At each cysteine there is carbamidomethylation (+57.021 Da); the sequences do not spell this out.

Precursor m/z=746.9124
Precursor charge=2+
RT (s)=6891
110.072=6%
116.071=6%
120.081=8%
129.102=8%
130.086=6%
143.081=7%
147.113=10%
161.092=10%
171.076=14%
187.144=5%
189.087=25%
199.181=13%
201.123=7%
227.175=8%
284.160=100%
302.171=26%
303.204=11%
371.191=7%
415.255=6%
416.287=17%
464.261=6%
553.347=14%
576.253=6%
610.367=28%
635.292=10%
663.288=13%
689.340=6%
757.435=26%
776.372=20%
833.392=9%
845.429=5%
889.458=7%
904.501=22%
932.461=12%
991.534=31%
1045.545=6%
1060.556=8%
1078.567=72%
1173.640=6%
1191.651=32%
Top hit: STILSSFFGHLGVK
Estimated confidence: secure
Precursor mass error: +1.1 ppm
Share of listed intensity explained: 80%
Bonds covered: 11 of 13
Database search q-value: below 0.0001
Organism: Helicobacter cinaedi
Neutral mass: 1491.810 Da
Ions assigned:
- 110.072: imm(H)
- 120.081: imm(F)
- 129.102: y1-H2O
- 130.086: y1-NH3
- 147.113: y1
- 161.092: a2
- 171.076: b2-H2O
- 189.087: b2
- 199.181: internal-IL-CO
- 201.123: internal-LS
- 227.175: internal-IL
- 284.160: b3-H2O
- 302.171: b3
- 303.204: y3
- 415.255: b4
- 416.287: y4
- 553.347: y5
- 610.367: y6
- 757.435: y7
- 904.501: y8
- 991.534: y9
- 1060.556: y10-H2O
- 1078.567: y10
- 1173.640: y11-H2O
- 1191.651: y11

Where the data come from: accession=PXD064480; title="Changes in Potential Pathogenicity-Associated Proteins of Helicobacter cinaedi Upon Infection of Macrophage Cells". The origin of the sample is Helicobacter cinaedi CCUG 18818 = ATCC BAA-847. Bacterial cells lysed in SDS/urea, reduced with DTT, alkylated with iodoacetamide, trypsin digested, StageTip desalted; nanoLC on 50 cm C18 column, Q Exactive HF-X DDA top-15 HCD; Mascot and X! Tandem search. Experimental condition: strain: ATCC BAA-847. Digestion of the proteins employed trypsin.